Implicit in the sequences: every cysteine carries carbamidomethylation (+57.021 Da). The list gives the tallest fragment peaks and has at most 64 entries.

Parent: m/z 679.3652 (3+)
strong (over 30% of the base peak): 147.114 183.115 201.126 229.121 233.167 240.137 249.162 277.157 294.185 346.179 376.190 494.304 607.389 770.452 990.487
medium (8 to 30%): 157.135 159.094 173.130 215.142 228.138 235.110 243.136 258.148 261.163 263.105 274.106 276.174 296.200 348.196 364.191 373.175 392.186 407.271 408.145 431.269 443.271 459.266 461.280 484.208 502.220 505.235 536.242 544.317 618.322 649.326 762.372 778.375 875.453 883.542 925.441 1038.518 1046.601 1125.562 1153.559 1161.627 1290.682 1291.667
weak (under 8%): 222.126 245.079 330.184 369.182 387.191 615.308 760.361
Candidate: LN[+0.9840]FLEKEDYIYLSLFK 0.99
Calculated monoisotopic mass: 2035.0554 Da
Share of listed intensity explained: 77%
Cleavages seen: 13 of 15
Explained peaks: 147.114 y1, 201.126 a2, 215.142 int. LE-CO, 229.121 b2, 233.167 int. FL-CO, 235.110 int. N[+0.9840]F-CO, 240.137 int. EK-H2O, 243.136 int. LE, 245.079 int. ED, 258.148 int. EK, 261.163 int. FL, 263.105 int. N[+0.9840]F, 276.174 y2-H2O, 277.157 y2-NH3, 294.185 y2, 346.179 int. YLS-H2O, 348.196 a3, 364.191 int. YLS, 369.182 int. EKE-H2O, 373.175 int. KED, 376.190 b3, 387.191 int. EKE, 392.186 int. DYI, 407.271 y3, 408.145 int. EDY, 461.280 int. LSLF, 494.304 y4, 502.220 int. EKED, 505.235 int. N[+0.9840]FLE, 536.242 int. KEDY, 607.389 y5, 618.322 b5, 770.452 y6, 875.453 b7, 883.542 y7, 990.487 b8, 1046.601 y8, 1125.562 a9, 1153.559 b9, 1161.627 y9, 1290.682 y10, 1291.667 y10 isotope

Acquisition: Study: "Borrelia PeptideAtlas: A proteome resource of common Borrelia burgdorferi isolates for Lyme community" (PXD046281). Organism: Borreliella burgdorferi. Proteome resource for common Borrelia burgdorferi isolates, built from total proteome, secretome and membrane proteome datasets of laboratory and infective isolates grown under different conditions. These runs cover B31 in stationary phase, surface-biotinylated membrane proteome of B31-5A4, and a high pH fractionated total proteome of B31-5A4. Recorded for this sample: strain: B31; time: stationary phase; method: Q Exactive.